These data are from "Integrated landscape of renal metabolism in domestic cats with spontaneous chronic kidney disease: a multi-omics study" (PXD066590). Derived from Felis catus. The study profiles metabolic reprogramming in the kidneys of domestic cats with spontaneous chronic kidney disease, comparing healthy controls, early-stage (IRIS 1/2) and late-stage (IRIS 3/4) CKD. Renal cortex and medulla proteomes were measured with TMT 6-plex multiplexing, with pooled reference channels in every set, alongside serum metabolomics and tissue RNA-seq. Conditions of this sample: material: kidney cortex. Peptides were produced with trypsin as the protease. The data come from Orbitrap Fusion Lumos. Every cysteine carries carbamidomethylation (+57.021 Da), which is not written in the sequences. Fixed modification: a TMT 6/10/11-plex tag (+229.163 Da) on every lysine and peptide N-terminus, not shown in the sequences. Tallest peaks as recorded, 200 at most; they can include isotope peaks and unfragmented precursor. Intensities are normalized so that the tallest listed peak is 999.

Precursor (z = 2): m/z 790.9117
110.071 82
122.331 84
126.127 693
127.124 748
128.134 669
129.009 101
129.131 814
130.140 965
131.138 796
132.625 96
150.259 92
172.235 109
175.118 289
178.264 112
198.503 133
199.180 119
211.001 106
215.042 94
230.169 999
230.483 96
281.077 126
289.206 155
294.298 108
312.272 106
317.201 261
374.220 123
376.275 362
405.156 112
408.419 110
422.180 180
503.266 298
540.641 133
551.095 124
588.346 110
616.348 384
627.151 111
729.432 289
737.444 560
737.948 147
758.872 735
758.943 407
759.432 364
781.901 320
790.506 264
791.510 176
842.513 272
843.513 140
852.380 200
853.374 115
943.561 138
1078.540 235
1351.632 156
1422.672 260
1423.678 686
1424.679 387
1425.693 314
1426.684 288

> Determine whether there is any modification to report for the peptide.
Nope.

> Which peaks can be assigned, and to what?
y1 +R at 175.118, y3 +CS at 422.180, y7 at 852.380, y9 +LI at 1078.540, b1 +S at 317.201, b2 +G at 374.220, b3 +E at 503.266, b4 +L at 616.348, b5 +I at 729.432, b6 +L at 842.513, b7 +T at 943.561, y3-NH3 at 405.156, a1 at 289.206, prec-H2O++ at 781.901, tag ion at 230.169, reporter at 126.127, reporter at 127.124, reporter at 128.134, reporter at 129.131, reporter at 130.140, reporter at 131.138, b6 M+1 at 843.513

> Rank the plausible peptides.
SGELILTSECSR
Certainty: 0.99
Could also be: -

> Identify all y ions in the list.
y1, y3, y7 and y9.

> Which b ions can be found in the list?
b1, b2, b3, b4, b5, b6 and b7.

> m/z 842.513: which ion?
Peak at m/z 842.513, assigned b6: the first 6 residues (SGELIL), charge 1+.